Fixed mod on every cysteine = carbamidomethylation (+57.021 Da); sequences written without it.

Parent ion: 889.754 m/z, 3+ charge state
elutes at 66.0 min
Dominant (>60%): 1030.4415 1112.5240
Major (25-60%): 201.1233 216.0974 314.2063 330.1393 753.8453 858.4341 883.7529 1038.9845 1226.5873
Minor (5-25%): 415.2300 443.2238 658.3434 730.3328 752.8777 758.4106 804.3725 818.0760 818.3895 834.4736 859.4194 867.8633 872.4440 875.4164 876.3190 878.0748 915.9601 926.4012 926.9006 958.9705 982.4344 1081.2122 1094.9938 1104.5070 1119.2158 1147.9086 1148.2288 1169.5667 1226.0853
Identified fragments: 858.4341 -> y14²⁺, 958.9705 -> y16²⁺, 1038.9845 -> y17²⁺, 1112.5240 -> y18²⁺, 1226.0853 -> y20²⁺, 216.0974 -> b2, 330.1393 -> b3, 443.2238 -> b4, 1030.4415 -> b9-H2O, 415.2300 -> a4, 883.7529 -> precursor-NH3³⁺, 201.1233 -> SI internal, 1226.5873 -> y20²⁺ 13C
Best candidate: TNNIFCSNPNHRTPTLTSIYCR picked at isotope +1
Estimated confidence: good, 90%
Other possibilities: nothing close
Molecular formula: C112H176N36O36S2; Theoretical neutral mass: 2665.2489 Da; Bonds covered: 6 of 21; Protein: Protein PML (PML, P29590); Organism: Homo sapiens; Neutral mass: 2666.240 Da (M+1 peak); Order not shown by the fragments: T1-N2, S7-N8, P9-R22

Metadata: Sample origin: Homo sapiens. Sample details: strain: U2OS; treatment: untreated; time: 0 h; extract: His10-SUMO-2 conjugate purification (denaturing). Protease for the digest: trypsin. Fragmentation mode: HCD.